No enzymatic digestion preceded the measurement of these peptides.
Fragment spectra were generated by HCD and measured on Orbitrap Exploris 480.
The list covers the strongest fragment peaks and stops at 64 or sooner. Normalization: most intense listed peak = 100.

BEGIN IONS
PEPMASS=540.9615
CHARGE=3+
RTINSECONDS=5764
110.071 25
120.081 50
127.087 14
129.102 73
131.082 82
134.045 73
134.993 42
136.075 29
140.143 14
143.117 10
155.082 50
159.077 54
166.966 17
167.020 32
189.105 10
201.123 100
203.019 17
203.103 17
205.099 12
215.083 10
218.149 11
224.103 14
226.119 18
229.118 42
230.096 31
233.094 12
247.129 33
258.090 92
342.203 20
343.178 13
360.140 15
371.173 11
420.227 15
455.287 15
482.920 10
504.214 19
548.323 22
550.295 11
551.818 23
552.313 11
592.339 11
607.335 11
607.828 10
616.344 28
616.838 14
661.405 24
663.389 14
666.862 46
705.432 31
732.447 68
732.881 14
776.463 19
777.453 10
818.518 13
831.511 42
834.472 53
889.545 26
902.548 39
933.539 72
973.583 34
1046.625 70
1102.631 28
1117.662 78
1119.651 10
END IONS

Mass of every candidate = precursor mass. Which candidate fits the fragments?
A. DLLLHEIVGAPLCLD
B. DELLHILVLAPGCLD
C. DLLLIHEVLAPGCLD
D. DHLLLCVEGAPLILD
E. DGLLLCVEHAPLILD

Answer: C
Ion types: b and y; matched: 8 for A, 7 for B, 11 for C, 3 for D and 2 for E.

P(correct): 99%
Assigned peaks: imm(H) 110.07; y1 134.05; a2 201.12; APG internal 226.12; b2 229.12; y2 247.13; PGC internal 258.09; b3 342.20; PGCL internal 371.17; b4 455.29; y5 504.21; b6 705.43; b7 834.47; b8 933.54; b9 1046.63; b10 1117.66